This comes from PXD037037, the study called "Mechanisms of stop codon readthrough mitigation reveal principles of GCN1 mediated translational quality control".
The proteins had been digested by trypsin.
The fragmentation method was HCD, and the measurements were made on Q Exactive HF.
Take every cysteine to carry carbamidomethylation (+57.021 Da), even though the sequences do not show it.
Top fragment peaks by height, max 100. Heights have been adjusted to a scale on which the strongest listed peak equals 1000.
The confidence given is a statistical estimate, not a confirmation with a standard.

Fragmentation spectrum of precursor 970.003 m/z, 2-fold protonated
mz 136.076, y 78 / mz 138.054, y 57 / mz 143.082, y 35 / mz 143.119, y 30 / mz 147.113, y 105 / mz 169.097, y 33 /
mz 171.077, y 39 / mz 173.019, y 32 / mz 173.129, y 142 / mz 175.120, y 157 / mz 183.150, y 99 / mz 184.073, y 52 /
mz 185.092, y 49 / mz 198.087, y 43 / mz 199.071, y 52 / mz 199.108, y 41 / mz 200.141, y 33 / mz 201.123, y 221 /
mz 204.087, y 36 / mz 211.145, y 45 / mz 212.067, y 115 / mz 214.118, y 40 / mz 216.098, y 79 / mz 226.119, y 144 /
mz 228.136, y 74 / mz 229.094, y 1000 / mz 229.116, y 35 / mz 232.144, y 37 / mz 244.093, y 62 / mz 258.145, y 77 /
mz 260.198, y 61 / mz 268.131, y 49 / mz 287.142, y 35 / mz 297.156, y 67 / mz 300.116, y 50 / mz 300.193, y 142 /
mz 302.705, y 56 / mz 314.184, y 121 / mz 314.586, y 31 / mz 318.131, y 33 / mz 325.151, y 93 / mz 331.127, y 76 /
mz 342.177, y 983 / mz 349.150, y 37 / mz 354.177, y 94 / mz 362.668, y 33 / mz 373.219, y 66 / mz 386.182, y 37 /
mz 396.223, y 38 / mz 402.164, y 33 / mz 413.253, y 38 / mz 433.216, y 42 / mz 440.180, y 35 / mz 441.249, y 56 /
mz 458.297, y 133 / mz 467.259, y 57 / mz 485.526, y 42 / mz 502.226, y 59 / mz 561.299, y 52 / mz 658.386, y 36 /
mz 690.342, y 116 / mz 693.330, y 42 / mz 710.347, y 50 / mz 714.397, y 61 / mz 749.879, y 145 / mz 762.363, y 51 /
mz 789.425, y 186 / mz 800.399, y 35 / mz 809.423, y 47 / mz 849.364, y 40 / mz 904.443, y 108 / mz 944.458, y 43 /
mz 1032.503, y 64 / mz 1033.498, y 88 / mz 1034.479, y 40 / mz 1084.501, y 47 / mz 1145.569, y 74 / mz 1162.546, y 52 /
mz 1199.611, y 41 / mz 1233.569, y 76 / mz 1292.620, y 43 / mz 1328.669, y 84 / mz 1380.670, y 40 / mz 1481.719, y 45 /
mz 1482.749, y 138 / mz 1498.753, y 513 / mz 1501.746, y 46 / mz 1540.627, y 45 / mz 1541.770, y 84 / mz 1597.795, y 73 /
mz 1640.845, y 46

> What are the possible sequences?
NNIVPQQLNEVENTAQK
Estimated probability: 99%
Other candidates: none

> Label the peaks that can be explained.
147.113 is y1; 198.087 is int NT-H2O; 200.141 is int NI-CO; 212.067 is b2-NH3; 216.098 is int NT; 226.119 is int PQ; 228.136 is int NI; 229.094 is b2; 244.093 is int NE; 258.145 is y2-NH3; 314.184 is a3; 325.151 is b3-NH3; 342.177 is b3; 354.177 is int PQQ; 413.253 is a4; 441.249 is b4; 467.259 is int PQQL; 561.299 is y5; 690.342 is y6; 710.347 is int PQQLNE; 749.879 is y13++; 1032.503 is y9; 1481.719 is y13-NH3; 1498.753 is y13

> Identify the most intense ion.
m/z 229.094 is labelled b2, which refers to the first 2 residues (NN), charge 1+.

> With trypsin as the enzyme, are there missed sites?
None.